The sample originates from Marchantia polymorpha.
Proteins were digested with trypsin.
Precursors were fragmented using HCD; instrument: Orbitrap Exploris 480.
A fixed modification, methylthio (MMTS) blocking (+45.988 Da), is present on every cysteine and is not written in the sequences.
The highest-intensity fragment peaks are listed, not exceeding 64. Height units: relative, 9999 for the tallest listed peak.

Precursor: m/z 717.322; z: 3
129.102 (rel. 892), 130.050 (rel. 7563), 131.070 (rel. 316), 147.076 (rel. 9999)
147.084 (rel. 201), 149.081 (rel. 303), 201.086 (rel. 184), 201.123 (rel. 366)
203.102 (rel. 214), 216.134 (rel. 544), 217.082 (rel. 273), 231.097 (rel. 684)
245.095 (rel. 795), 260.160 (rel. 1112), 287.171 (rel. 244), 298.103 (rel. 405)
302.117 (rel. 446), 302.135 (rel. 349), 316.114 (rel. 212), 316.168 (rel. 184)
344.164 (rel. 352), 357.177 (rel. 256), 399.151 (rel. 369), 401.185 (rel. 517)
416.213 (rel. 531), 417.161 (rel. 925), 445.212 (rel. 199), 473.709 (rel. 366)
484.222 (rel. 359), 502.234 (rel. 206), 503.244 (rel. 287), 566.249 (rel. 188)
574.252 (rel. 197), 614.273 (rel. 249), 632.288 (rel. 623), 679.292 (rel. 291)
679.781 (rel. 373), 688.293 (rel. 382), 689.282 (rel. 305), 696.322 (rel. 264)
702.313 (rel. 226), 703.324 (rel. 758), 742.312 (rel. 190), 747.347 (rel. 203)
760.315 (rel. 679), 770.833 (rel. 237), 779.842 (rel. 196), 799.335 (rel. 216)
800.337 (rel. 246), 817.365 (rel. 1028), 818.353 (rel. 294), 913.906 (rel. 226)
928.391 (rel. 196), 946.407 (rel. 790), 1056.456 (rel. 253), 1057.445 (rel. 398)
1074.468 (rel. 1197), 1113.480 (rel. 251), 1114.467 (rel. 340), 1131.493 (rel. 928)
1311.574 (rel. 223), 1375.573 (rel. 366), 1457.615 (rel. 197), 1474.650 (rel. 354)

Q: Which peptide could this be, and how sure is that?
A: SKAESEANEQGPM[Oxidation]VTEADIQ (98%)

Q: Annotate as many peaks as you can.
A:
m/z 147.076: y1
m/z 130.050: y1-NH3
m/z 1074.468: b10
m/z 260.160: y2
m/z 817.365: b8
m/z 1131.493: b11
m/z 417.161: int(AESE)
m/z 245.095: int(PM[Oxidation])
m/z 946.407: b9
m/z 703.324: b7
m/z 231.097: int(TE)
m/z 632.288: b6
m/z 216.134: b2
m/z 416.213: b4
m/z 401.185: int(GPM[Oxidation]V)
m/z 302.117: int(GPM[Oxidation])
m/z 298.103: int(EAD-H2O)
m/z 1057.445: b10-NH3
m/z 688.293: b13++
m/z 679.781: b13-NH3++
m/z 473.709: b9++
m/z 201.123: int(VT)
m/z 1375.573: b13
m/z 1474.650: b14
m/z 344.164: int(PM[Oxidation]V)
m/z 302.135: int(TEA)
m/z 1114.467: b11-NH3
m/z 679.292: b13-H2O++
m/z 503.244: b5
m/z 217.082: int(ES)
m/z 357.177: y3-H2O
m/z 1056.456: b10-H2O
m/z 1113.480: b11-H2O
m/z 614.273: b6-H2O
m/z 800.337: b8-NH3
m/z 287.171: b3
m/z 1311.574: b13-CH4SO
m/z 203.102: int(TE-CO)
m/z 316.114: int(EAD)
m/z 445.212: int(PM[Oxidation]VT)
m/z 1457.615: b14-NH3
m/z 574.252: int(PM[Oxidation]VTE)
m/z 779.842: b15-NH3++
m/z 928.391: b9-H2O
m/z 566.249: b11++
m/z 201.086: int(AE)

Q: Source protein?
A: Clp R domain-containing protein (AXG93_2584s1030, A0A176VGI2), residues 765 to 784 (other genes whose proteins hold it: 1).

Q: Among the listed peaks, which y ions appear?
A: y1 and y2.